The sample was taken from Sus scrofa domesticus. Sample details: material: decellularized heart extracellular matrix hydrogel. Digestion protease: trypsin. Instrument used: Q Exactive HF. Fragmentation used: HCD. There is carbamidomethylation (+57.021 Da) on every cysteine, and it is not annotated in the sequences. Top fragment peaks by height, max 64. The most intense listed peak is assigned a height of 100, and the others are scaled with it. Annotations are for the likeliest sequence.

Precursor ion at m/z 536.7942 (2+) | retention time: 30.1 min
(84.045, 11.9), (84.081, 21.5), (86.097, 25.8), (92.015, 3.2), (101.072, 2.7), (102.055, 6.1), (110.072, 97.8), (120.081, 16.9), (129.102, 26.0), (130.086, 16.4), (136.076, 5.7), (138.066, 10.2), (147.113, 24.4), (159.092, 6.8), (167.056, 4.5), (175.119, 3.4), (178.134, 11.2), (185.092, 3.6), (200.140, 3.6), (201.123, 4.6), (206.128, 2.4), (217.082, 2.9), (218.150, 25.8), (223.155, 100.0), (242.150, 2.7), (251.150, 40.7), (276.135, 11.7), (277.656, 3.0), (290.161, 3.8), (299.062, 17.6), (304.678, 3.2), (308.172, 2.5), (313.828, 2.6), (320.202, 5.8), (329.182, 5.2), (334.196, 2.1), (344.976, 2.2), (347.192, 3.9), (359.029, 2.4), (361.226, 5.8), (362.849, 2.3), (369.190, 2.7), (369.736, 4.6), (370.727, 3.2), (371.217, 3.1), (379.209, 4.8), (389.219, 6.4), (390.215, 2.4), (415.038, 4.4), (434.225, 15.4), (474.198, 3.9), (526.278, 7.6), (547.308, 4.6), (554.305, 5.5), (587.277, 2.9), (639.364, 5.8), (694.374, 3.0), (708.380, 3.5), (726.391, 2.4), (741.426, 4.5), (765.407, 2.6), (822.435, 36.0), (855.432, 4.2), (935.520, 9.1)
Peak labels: 84.045: imm E-H2O | 84.081: imm K-NH3 | 86.097: imm L/I | 102.055: imm E | 110.072: imm H | 120.081: imm F | 129.102: y1-H2O | 130.086: y1-NH3 | 147.113: y1 | 200.140: y2-H2O | 201.123: y2-NH3 | 217.082: int(SE) | 218.150: y2 | 223.155: a2 | 242.150: int(IGA) | 251.150: b2 | 276.135: int(GAF) | 290.161: b3-H2O | 308.172: b3 | 329.182: y3-H2O | 347.192: y3 | 379.209: b4 | 389.219: int(IGAF) | 434.225: y4 | 526.278: b5 | 547.308: y5 | 639.364: b6 | 694.374: y6 | 708.380: b7-H2O | 726.391: b7 | 765.407: y7 | 822.435: y8 | 855.432: b8 | 935.520: y9
Proposed sequence: HIGAFISEAK (very strong, 99%)
Chemical formula: C49H77N13O14 | Calculated mass: 1071.5713 Da | Mass error: +2.4 ppm | Matched intensity: 80% | Bonds covered: 9 of 9 | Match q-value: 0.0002 | Neutral mass: 1071.574 Da